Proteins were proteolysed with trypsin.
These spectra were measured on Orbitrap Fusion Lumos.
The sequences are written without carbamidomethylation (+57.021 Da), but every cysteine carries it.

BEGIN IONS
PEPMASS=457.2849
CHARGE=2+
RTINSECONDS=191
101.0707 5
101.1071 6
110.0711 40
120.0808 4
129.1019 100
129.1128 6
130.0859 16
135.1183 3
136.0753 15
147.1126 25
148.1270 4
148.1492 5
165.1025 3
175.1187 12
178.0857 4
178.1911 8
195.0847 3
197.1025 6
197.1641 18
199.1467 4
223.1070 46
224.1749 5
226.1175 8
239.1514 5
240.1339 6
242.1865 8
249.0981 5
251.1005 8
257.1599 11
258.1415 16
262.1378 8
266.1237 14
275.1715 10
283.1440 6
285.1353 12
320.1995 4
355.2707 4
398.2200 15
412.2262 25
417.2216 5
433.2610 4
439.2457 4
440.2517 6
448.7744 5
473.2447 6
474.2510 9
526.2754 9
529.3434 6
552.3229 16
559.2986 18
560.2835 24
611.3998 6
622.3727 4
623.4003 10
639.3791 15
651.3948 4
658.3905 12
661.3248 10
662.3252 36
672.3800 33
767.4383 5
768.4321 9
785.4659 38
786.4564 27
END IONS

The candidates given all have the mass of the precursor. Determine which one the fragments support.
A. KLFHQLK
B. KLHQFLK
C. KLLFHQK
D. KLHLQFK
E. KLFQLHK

C.

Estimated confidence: 0.99
Fragment annotation:
* 101.0707 = Q immonium
* 101.1071 = a1
* 110.0711 = H immonium
* 120.0808 = F immonium
* 129.1019 = y1-18
* 130.0859 = y1-17
* 147.1126 = y1
* 224.1749 = b2-18
* 242.1865 = b2
* 257.1599 = y2-18
* 258.1415 = y2-17
* 275.1715 = y2
* 320.1995 = b5^2
* 355.2707 = b3
* 398.2200 = int LFH
* 412.2262 = y3
* 448.7744 = p-17^2
* 526.2754 = int LFHQ
* 559.2986 = y4
* 622.3727 = b5-17
* 672.3800 = y5
* 768.4321 = y6-17
* 785.4659 = y6